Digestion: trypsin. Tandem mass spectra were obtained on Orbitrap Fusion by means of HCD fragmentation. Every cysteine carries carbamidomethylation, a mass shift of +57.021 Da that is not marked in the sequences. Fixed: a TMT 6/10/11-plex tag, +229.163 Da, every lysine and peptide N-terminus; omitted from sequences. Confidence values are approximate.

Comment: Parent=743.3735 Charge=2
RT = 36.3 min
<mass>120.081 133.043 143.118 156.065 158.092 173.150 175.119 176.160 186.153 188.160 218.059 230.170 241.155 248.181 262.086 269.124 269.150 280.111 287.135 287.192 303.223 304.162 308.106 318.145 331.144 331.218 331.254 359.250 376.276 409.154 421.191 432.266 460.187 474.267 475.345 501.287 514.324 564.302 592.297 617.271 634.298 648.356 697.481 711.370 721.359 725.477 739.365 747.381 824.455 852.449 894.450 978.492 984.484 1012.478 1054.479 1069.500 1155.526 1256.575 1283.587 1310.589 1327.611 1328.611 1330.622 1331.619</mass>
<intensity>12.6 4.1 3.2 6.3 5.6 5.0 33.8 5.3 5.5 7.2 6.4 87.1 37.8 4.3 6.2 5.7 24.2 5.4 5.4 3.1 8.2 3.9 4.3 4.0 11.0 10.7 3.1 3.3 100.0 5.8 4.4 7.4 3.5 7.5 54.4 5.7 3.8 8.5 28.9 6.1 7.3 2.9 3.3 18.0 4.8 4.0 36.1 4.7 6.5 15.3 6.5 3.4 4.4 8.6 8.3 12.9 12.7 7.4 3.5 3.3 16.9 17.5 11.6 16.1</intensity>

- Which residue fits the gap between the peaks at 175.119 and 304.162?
  Measured gap 129.043 versus residue mass 129.043: a match to glutamate (E).

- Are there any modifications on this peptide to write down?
  None to report.

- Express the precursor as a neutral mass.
  1484.732 Da [(m/z − 1.00728) × 2].

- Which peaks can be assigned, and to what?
  y1 +R (175.119), y2 +E (304.162), y4 +GL (474.267), y5 +C (634.298), y6 +I (747.381), y7 +F (894.450), y8 +C (1054.479), y9 +T (1155.526), b1 +T (331.218), b2 +T (432.266), b3 +C (592.297), b4 +F (739.365), b5 +I (852.449), b6 +C (1012.478), b7 +G (1069.500), y1-NH3 (158.092), y2-NH3 (287.135), y5-NH3 (617.271), b4-H2O (721.359), a1 (303.223), a3 (564.302), a4 (711.370), a5 (824.455), a6 (984.484), internal ICG (331.144), internal TCF (409.154), internal CFI (421.191), internal CGLE (460.187), Imm-F (120.081), Imm-C(cam) (133.043), cleaved tag (230.170)

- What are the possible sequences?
  1. TTCFICGLER: firm, 99%